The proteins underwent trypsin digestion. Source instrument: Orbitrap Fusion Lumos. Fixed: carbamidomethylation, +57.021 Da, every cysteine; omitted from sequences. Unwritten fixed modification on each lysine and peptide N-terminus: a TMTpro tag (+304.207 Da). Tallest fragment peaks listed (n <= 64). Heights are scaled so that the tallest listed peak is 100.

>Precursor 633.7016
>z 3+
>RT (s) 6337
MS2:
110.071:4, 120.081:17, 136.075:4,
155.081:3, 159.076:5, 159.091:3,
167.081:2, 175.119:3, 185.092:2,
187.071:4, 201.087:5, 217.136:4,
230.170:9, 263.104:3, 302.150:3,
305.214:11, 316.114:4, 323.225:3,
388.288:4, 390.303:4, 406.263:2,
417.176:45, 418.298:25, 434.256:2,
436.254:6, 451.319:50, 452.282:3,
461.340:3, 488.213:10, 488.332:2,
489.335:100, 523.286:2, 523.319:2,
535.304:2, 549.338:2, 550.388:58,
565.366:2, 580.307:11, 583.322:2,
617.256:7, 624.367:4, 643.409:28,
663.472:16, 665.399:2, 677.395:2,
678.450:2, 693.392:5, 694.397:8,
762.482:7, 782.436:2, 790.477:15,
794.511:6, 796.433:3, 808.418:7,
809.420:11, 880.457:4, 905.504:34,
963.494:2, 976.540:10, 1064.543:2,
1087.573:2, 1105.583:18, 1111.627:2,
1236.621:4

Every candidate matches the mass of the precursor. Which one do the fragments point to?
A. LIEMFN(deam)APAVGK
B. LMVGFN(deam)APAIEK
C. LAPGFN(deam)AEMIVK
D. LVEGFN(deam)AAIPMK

C (LAPGFN(deam)AEMIVK).

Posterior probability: 99%
Marked peaks:
m/z 120.081: F immonium
m/z 155.081: internal PG
m/z 159.076: internal N(deam)A-CO
m/z 187.071: internal N(deam)A
m/z 201.087: internal AE
m/z 263.104: internal FN(deam)
m/z 302.150: internal PGF
m/z 305.214: tag ion
m/z 316.114: internal N(deam)AE
m/z 390.303: a1
m/z 417.176: internal PGFN(deam)
m/z 418.298: b1
m/z 451.319: y1
m/z 461.340: a2
m/z 488.213: internal PGFN(deam)A
m/z 489.335: b2
m/z 550.388: y2
m/z 617.256: internal PGFN(deam)AE
m/z 643.409: b4
m/z 663.472: y3
m/z 762.482: a5
m/z 790.477: b5
m/z 794.511: y4
m/z 905.504: b6
m/z 976.540: b7
m/z 1087.573: b8-H2O
m/z 1105.583: b8
m/z 1236.621: b9